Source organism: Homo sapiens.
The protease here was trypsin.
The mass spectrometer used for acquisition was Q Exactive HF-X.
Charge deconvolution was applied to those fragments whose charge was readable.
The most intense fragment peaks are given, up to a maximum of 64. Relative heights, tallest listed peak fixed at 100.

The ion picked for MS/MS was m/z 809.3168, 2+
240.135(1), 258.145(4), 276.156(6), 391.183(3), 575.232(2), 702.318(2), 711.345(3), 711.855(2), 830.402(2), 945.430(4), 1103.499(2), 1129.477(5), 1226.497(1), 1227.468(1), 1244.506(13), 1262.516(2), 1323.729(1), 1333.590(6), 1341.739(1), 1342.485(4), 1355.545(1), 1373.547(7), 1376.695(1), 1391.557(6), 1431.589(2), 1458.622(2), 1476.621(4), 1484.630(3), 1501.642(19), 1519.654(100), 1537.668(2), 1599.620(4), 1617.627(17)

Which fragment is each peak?
- y2 +EK, 276.156
- y3 +D, 391.183
- b7, 830.402
- b8 +D, 945.430
- b10 +S(ph)D, 1227.468
- b11 +D, 1342.485
- y2-H2O, 258.145
- y5-H3PO4, 575.232
- y9-H3PO4, 1103.499
- y11-H3PO4, 1333.590
- b10-H3PO4, 1129.477
- b11-H3PO4, 1244.506
- b12-H3PO4, 1373.547
- precursor, 1617.627

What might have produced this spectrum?
GETEERKDS(ph)DDEK
Estimated confidence: near certain, 99%
Not ruled out: none in contention